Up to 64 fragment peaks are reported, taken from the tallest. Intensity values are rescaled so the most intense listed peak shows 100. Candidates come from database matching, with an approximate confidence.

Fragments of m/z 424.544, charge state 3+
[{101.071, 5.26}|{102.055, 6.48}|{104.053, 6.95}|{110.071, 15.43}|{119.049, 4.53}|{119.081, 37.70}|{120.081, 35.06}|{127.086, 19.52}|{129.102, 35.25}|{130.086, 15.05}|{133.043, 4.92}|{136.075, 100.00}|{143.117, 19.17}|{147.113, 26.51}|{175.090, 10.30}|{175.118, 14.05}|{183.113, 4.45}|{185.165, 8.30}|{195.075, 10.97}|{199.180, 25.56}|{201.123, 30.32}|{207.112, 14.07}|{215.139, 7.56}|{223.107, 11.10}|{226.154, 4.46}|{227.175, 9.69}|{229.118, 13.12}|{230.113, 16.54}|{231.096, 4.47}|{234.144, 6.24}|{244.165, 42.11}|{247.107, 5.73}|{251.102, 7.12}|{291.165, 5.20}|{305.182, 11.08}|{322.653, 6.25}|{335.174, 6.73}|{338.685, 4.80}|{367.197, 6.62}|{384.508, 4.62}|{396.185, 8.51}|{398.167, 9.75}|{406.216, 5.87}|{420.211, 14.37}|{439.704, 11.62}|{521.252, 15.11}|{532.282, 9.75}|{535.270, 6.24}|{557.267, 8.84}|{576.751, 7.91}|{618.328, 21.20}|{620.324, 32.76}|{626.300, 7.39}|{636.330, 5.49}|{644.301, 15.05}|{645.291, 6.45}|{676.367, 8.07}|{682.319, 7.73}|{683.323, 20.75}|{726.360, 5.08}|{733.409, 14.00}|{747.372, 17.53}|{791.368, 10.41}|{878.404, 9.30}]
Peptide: AMTELGHGSNVR, fair, 80% or anything else, speculative, 20%
Measured neutral mass: 1270.610 Da
Ions assigned:
m/z 102.055: imm. E
m/z 104.053: imm. M
m/z 110.071: imm. H
m/z 175.090: a2
m/z 175.118: y1
m/z 335.174: y6^2
m/z 532.282: y5
m/z 535.270: y10^2
m/z 726.360: y7

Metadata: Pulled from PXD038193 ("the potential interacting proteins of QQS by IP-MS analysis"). The sample comes from Arabidopsis thaliana. Sample conditions: material: anthers; time: flower stage 12-15; genotype: QQS overexpression (35S:QQS-Flag); extract: anti-FLAG immunoprecipitation. Proteins were subjected to digestion with trypsin. MS/MS on LTQ, fragmentation by HCD.